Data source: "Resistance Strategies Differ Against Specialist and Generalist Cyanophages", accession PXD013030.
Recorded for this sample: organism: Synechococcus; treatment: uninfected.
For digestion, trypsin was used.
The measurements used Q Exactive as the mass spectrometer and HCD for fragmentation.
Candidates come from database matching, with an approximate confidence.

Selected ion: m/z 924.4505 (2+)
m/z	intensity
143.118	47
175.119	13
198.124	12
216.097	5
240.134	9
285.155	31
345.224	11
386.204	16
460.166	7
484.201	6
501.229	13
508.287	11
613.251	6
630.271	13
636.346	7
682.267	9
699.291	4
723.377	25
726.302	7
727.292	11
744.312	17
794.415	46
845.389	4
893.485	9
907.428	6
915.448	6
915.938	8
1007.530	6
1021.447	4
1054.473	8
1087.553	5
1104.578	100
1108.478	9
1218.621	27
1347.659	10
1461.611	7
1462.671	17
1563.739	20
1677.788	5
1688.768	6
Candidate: (+57.02)-LNTDENPNVASQYGIR
P(correct): 80%
Lower-ranked matches: none in contention
Neutral mass: 1846.886 Da
Identified fragments: 1104.578 y(10)+, 143.118 a(1)+, 794.415 y(7)+, 285.155 b(2)+, 1218.621 y(11)+, 723.377 y(6)+, 1563.739 y(14)+, 744.312 b(6)+, 386.204 b(3)+, 501.229 b(4)+, 630.271 b(5)+, 175.119 y(1)+, 345.224 y(3)+, 727.292 b(6)-NH3+, 508.287 y(4)+, 1347.659 y(12)+, 893.485 y(8)+, 915.938 parent-NH3++, 1054.473 b(9)+, 726.302 b(6)-H2O+, 460.166 NTDE internal, 636.346 y(5)+, 1007.530 y(9)+, 915.448 parent-H2O++, 484.201 b(4)-NH3+, 613.251 b(5)-NH3+, 1677.788 y(15)+, 1087.553 y(10)-NH3+, 216.097 NT internal